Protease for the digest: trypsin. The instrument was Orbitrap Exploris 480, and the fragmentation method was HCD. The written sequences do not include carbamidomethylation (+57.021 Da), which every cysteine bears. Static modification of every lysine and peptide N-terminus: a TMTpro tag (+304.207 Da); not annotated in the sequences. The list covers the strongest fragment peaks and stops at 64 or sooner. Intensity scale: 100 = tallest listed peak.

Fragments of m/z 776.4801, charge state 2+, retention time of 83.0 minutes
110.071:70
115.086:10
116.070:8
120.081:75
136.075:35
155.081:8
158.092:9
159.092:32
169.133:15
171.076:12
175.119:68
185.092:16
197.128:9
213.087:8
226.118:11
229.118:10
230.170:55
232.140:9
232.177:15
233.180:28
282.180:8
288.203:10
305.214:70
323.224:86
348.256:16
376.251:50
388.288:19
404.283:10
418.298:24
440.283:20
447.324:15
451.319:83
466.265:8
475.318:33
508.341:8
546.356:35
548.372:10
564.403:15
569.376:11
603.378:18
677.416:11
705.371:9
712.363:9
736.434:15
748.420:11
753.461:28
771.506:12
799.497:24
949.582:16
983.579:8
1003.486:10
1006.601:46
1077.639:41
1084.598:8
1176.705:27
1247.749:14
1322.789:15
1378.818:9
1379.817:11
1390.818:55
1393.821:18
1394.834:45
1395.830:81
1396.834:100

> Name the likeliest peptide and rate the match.
AVAGPVPSPLALR - confident

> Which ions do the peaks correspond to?
158.09 y1-NH3; 175.12 y1; 226.12 internal AGP; 282.18 internal PLA; 288.20 y2; 305.21 intact tag; 348.26 a1; 376.25 b1; 447.32 a2; 466.27 internal PSPLA; 475.32 b2; 546.36 b3; 569.38 y5; 603.38 b4; 736.43 y7-NH3; 753.46 y7; 771.51 a6; 799.50 b6; 949.58 y9; 983.58 b8; 1006.60 y10; 1077.64 y11; 1176.71 y12

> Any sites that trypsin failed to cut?
Zero missed sites.